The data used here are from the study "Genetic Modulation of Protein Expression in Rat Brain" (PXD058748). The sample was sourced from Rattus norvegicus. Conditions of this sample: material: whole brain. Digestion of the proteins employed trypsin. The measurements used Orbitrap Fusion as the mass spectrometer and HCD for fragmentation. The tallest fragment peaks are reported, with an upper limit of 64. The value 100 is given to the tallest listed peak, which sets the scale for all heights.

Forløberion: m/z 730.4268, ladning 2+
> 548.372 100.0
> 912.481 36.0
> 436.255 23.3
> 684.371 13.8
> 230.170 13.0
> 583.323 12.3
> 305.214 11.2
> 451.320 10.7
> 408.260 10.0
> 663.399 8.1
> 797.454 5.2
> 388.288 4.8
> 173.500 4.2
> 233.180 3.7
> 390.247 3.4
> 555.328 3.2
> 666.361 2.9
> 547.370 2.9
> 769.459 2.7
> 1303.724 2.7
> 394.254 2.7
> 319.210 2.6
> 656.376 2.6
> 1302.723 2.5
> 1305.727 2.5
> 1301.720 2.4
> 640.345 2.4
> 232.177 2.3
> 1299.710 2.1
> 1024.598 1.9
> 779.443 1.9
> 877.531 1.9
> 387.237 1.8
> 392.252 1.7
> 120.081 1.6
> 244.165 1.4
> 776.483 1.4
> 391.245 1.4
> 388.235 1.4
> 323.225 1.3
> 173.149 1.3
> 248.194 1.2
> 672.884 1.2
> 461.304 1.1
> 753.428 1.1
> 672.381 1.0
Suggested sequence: [TMTpro]-MFTIDPK[TMTpro] 0.99
Elemental formula: C55[13C]14H112N10[15N]4O17S
Error: -0.8 ppm
Intensity explained: 78%
Bonds covered: 6 of 6
Source protein: Microtubule-associated protein 2 (Map2, P15146)
Residues: 662-668
Taxon: Rattus norvegicus
Neutral mass: 1458.839 Da
Ion assignments: {"120.081": "immonium F", "305.214": "intact tag", "408.260": "a1", "436.255": "b1", "451.320": "y1", "548.372": "y2", "555.328": "a2", "583.323": "b2", "656.376": "a3", "663.399": "y3", "666.361": "b3-H2O", "684.371": "b3", "769.459": "a4", "776.483": "y4", "779.443": "b4-H2O", "797.454": "b4", "877.531": "y5", "912.481": "b5", "1024.598": "y6"}